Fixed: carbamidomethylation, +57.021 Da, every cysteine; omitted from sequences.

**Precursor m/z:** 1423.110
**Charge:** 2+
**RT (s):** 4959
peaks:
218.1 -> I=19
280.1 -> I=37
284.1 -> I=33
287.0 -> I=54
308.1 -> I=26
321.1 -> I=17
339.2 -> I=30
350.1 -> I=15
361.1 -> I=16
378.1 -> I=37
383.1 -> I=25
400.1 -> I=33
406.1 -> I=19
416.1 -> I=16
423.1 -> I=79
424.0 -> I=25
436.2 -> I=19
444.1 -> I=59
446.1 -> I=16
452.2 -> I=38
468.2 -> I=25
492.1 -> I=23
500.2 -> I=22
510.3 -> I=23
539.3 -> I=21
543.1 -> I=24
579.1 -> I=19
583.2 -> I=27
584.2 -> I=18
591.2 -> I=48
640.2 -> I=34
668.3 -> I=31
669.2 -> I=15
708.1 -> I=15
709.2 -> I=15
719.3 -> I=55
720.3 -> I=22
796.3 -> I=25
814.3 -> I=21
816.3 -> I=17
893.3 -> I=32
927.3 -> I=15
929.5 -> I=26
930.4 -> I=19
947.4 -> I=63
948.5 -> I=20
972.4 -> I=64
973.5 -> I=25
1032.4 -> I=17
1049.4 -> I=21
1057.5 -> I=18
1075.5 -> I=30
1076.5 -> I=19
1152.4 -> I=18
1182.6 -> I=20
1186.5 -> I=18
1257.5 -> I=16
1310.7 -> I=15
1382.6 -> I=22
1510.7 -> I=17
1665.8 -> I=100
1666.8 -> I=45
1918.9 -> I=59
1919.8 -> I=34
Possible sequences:
1) GCCFDSSIPGVPWCFKPLQEAECT (fairly confident, 90%)
Mods: only the fixed ones | Molecular formula: C123H181N31O39S4 | Calculated monoisotopic mass: 2844.2016 Da | Cleavages seen: 10 of 23 | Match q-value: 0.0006 | Neutral mass: 2844.205 Da | Termini: one end was not made by the enzyme | Residues the ladder does not order: G1-C2, F4-D5, P9-V11, P12-W13, C14-F15, P17-E22, C23-T24
Ions assigned: b2 at 218.1, y2 at 280.1, a3 at 350.1, b3-NH3 at 361.1, b3 at 378.1, y5-H2O at 591.2, b5 at 640.2, y6-H2O at 719.3, y6-H2O isotope at 720.3, b7-H2O at 796.3, b7 at 814.3, b8 at 927.3, y8-H2O at 929.5, y8 at 947.4, y8 isotope at 948.5, y9-H2O at 1057.5, y9 at 1075.5, y9 isotope at 1076.5, a11 at 1152.4, y11 at 1382.6, y13 at 1665.8, y13 isotope at 1666.8, y16 at 1918.9, y16 isotope at 1919.8

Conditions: The proteins were cleaved with trypsin. MS/MS fragmentation: HCD. The fragment scans are low resolution (about ±0.5 m/z).